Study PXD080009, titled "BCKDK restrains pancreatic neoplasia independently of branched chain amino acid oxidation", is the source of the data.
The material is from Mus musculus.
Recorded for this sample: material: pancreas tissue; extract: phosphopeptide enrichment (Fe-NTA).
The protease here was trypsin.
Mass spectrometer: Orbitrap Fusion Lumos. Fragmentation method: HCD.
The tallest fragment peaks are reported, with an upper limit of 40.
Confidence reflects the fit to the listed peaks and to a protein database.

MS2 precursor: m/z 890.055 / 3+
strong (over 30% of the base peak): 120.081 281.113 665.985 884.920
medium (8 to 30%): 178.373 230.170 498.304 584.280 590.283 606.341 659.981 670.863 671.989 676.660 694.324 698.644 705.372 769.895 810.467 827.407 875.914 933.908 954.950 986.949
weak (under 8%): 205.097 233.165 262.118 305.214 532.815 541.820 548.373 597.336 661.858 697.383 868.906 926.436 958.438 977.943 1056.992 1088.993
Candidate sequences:
1. [+304.2071]-K[+304.2071]EESEES[+79.9663]EDDM[+15.9949]GFGLFD - 0.60
2. [+304.2071]-K[+304.2071]EES[+79.9663]EESEDDM[+15.9949]GFGLFD - 0.35
The site of the modification is ambiguous.
Taxon: Mus musculus
Measured neutral mass: 2667.143 Da
Fragment annotation, taking the likeliest candidate:
281.113: y2
498.304: b3^2
541.820: b4^2
606.341: b5^2
670.863: b6^2
933.908: b10^2
532.815: b4-H2O^2
597.336: b5-H2O^2
661.858: b6-H2O^2
705.372: b7-H3PO4^2
769.895: b8-H3PO4^2
827.407: b9-H3PO4^2
884.920: b10-H3PO4^2
958.438: b11-H3PO4^2
986.949: b12-H3PO4^2
1088.993: b14-H3PO4^2
205.097: internal GF
262.118: internal GFG
120.081: immonium F
305.214: intact tag